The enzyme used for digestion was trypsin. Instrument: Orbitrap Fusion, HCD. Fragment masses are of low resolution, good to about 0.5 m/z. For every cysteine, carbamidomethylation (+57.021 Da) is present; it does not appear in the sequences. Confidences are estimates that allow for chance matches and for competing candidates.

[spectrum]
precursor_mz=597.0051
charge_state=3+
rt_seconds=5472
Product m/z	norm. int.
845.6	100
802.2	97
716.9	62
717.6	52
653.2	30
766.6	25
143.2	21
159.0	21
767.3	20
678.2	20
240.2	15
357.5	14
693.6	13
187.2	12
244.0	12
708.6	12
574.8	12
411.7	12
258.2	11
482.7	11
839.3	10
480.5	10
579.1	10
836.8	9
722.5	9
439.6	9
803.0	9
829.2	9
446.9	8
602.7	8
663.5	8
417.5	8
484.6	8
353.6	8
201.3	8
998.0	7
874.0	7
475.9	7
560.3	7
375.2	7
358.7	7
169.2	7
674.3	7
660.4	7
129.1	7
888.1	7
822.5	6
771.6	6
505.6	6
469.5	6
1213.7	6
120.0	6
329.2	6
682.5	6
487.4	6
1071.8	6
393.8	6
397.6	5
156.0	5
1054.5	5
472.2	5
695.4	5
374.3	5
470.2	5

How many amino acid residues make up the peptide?
The peptide is 16 residues long.

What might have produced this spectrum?
VSAVQDLIAVYREVAR
Confidence: 99%

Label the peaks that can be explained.
a2 at 159.0; b2-18 at 169.2; b2 at 187.2; b3-18 at 240.2; b3 at 258.2; a4 at 329.2; b7^2+ or b4 at 357.5; y7^2+ at 446.9; y8^2+ at 482.7; y11^2+ at 653.2; b7-18 at 695.4; y12^2+ at 716.9; y13^2+ at 766.6; y14^2+ at 802.2; y15^2+ at 845.6

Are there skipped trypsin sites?
1, namely after R12.

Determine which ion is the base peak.
The ion y15^2+ gives the peak at m/z 845.6; it corresponds to the last 15 residues (SAVQDLIAVYREVAR), charge 2+.

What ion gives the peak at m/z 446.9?
The peak at m/z 446.9 comes from y7^2+, that is, the last 7 residues (VYREVAR), charge 2+.

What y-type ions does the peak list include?
y7, y8, y11, y12, y13, y14 and y15.